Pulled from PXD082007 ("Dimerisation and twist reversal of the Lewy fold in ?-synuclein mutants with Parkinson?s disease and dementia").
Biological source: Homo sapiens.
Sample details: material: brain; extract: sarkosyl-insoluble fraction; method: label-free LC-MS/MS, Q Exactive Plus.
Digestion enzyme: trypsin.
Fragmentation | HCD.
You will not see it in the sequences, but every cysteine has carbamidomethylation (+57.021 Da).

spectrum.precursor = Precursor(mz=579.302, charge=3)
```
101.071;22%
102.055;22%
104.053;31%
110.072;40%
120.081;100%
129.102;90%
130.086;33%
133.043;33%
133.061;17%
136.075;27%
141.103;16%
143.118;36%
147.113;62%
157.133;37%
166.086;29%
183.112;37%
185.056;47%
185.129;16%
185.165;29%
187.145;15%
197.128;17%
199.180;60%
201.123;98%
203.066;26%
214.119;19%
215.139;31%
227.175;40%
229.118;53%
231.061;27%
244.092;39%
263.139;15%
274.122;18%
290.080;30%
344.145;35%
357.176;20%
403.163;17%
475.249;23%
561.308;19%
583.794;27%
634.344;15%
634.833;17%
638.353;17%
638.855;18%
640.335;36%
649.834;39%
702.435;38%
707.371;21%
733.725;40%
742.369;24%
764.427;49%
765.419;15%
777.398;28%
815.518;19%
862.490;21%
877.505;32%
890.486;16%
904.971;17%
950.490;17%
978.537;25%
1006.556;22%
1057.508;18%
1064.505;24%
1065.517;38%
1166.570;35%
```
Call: DDIIICEIGDVFKAK (prob. 0.99)
Modified residues: only the fixed ones; Chemical formula: C77H126N18O25S; Theoretical neutral mass: 1734.8862 Da; Measured neutral mass: 1734.884 Da; Order taken from the database: G9-A14
Peak annotations: 147.113 is y1; 764.427 is y7; 877.505 is y8; 1006.556 is y9; 1166.570 is y10; 583.794 is y10^2; 640.335 is y11^2; 231.061 is b2; 344.145 is b3; 129.102 is y1-18; 130.086 is y1-17; 201.123 is y2-17; 203.066 is a2; 403.163 is internal-ICE; 102.055 is imm(E); 120.081 is imm(F); 133.043 is imm(C(cam))